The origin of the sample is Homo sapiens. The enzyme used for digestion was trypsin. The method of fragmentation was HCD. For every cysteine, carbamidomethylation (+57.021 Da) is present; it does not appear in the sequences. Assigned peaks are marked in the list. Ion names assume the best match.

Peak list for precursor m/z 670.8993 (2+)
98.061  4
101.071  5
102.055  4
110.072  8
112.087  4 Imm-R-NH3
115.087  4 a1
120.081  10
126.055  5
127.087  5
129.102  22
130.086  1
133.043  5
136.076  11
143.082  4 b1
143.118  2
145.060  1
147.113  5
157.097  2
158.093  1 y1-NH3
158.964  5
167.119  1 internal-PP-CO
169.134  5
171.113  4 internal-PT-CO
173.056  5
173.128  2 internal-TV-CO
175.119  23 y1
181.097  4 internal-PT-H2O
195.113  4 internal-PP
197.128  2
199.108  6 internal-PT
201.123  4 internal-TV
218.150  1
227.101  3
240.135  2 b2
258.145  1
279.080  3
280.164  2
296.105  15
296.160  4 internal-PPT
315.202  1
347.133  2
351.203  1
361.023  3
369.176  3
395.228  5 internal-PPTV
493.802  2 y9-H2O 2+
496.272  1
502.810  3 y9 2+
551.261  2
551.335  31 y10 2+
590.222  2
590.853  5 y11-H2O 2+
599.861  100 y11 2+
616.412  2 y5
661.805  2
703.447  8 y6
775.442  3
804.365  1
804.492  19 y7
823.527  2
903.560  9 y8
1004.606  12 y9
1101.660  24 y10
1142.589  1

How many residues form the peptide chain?
12 residues in total.

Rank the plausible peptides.
[Carbamyl]-VPPTVTSTVLKR (0.99)

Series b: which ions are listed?
b1 and b2.

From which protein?
Collagen alpha-1(XII) chain (COL12A1, Q99715), residues 1043 to 1054.

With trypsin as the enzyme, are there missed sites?
Yes; the enzyme missed 1, after K11.